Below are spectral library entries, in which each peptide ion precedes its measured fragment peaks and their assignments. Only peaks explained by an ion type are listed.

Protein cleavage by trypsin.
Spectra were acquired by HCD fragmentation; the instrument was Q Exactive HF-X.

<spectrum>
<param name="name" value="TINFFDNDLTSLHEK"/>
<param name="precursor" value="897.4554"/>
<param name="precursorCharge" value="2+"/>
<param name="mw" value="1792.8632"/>
<mz_array>120.082 129.104 130.088 147.115 187.147 215.142 258.148 329.186 413.219 476.252 714.389 790.382 1056.544 1171.574 1318.643 1465.714 1579.747</mz_array>
<intensity_array>100 32 11 30 54 30 16 32 14 9 11 11 11 22 25 9 8</intensity_array>
<assignment>"Imm-F" "y1-H2O" "y1-NH3" "y1" "a2" "b2" "y2-H2O" "b3" "y3" "b4" "y6" "y13^2+" "y9" "y10" "y11" "y12" "y13"</assignment>
</spectrum>
Estimated confidence: 90%

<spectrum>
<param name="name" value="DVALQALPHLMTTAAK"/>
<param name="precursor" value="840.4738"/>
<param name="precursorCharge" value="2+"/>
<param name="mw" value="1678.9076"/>
<mz_array>101.073 110.073 129.104 130.088 147.115 157.136 185.131 187.110 200.105 201.126 215.105 218.153 242.153 286.143 289.190 313.191 384.229 399.228 485.270 491.287 527.289 598.328 622.330 632.849 641.364 697.902 733.424 735.420 872.475 951.524 969.530 1082.615 1153.654 1264.693 1281.712</mz_array>
<intensity_array>16 7 28 8 19 6 9 16 12 13 40 8 8 80 5 21 8 21 6 6 8 29 8 7 6 9 10 7 6 6 100 20 29 11 19</intensity_array>
<assignment>"Imm-Q" "Imm-H" "y1-H2O" "y1-NH3" "y1" "internal AL-CO" "internal AL" "a2" "internal QA" "y2-NH3" "b2" "y2" "internal LQ" "b3" "y3" "internal ALQ" "internal ALQA" "b4" "y9^2+" "y5" "b5" "b6" "y6" "y12-NH3^2+" "y12^2+" "y13^2+" "y14^2+" "y7" "y8" "y9-H2O" "y9" "y10" "y11" "y12-NH3" "y12"</assignment>
</spectrum>
Estimated confidence: 99%

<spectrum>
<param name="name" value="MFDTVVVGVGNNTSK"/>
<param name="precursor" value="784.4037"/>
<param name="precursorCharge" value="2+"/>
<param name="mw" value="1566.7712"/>
<mz_array>104.054 120.082 129.104 147.114 201.126 217.085 234.149 251.124 279.120 298.144 300.195 316.155 346.145 364.155 394.148 415.224 449.243 463.225 477.186 495.197 546.264 563.286 566.271 594.266 620.307 675.326 693.336 719.380 759.376 776.400 875.469 957.516 974.538 1073.611 1174.655 1289.683</mz_array>
<intensity_array>14 14 8 9 7 9 6 42 18 10 5 10 11 10 27 8 6 7 27 23 4 8 13 20 47 13 12 15 9 100 72 6 85 15 8 13</intensity_array>
<assignment>"Imm-M" "Imm-F" "y1-H2O" "y1" "internal TV" "internal DT" "y2" "a2" "b2" "internal DTV-H2O" "internal TVV" "internal DTV" "internal FDT-H2O" "internal FDT" "b3" "internal DTVV" "y4" "internal FDTV" "b4-H2O" "b4" "y5-NH3" "y5" "a5" "b5" "y6" "b6-H2O" "b6" "y7" "y8-NH3" "y8" "y9" "y10-NH3" "y10" "y11" "y12" "y13"</assignment>
</spectrum>
Estimated confidence: 99%

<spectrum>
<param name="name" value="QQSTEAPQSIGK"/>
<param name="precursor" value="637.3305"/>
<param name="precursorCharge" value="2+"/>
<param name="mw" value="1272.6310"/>
<mz_array>101.073 102.057 129.104 130.088 147.115 186.126 201.126 204.137 226.122 239.117 240.101 257.128 317.222 327.135 404.255 426.240 557.229 627.283 628.325 629.372 700.409 829.451 930.496 1017.538</mz_array>
<intensity_array>16 6 35 11 20 10 6 38 7 11 37 17 13 13 18 6 7 10 100 73 43 20 17 38</intensity_array>
<assignment>"a1" "Imm-E" "y1-H2O" "y1-NH3" "y1" "y2-H2O" "internal SI" "y2" "internal PQ" "b2-H2O" "b2-NH3" "b2" "y3" "b3-NH3" "y4" "internal PQSI" "b5-NH3" "b6-H2O" "p-H2O^2+" "y6" "y7" "y8" "y9" "y10"</assignment>
</spectrum>
Estimated confidence: 99%